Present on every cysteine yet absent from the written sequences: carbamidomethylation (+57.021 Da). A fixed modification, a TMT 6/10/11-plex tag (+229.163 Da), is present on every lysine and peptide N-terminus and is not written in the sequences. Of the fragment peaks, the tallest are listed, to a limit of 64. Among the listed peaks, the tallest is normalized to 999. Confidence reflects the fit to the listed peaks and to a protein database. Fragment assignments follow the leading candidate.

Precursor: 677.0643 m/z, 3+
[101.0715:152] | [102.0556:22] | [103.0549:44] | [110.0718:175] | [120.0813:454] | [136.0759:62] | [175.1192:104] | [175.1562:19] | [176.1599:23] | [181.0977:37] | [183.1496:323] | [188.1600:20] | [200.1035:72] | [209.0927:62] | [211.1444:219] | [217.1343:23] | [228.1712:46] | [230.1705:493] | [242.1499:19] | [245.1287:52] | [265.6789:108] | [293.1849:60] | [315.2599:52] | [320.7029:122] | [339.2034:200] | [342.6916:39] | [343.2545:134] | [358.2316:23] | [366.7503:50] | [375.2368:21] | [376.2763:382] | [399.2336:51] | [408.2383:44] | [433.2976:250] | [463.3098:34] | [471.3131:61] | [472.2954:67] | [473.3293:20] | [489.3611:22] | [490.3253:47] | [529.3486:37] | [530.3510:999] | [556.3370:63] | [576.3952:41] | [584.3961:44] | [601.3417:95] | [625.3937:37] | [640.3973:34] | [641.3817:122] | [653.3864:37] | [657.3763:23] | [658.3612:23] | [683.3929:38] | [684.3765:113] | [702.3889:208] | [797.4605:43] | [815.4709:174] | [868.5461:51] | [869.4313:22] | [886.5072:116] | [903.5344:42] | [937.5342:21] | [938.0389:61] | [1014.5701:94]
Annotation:
* 376.2763 = y1 +K
* 433.2976 = y2 +G
* 530.3510 = y3 +P
* 265.6789 = y3 2+
* 868.5461 = y6 +PLQ
* 343.2545 = b1 +L
* 472.2954 = b2 +E
* 601.3417 = b3 +E
* 702.3889 = b4 +T
* 815.4709 = b5 +L
* 886.5072 = b6 +A
* 1014.5701 = b7 +Q
* 640.3973 = y4-H2O
* 641.3817 = y4-NH3
* 684.3765 = b4-H2O
* 797.4605 = b5-H2O
* 315.2599 = a1
* 183.1496 = int PL-CO
* 200.1035 = int AQ
* 211.1444 = int PL
* 217.1343 = int FP-CO
* 242.1499 = int LQ
* 245.1287 = int FP
* 339.2034 = int PLQ
* 101.0715 = immonium Q
* 102.0556 = immonium E
* 120.0813 = immonium F
* 230.1705 = intact tag
Proposed peptide: LEETLAQFPLQPGK (secure)
Modifications: only the fixed ones | Formula: C88[13C]8H155N19[15N]2O26 | Precursor error: +2.4 ppm | Share of listed intensity explained: 75% | From protein: Trafficking protein particle complex subunit 9 (Trappc9, Q3U0M1) | Location: 771-784 | Species: Mus musculus

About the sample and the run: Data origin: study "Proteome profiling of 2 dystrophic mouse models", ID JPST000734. The analysed material came from Mus musculus. enzyme=trypsin. Peptides were fragmented with HCD and the spectra were recorded on Q Exactive.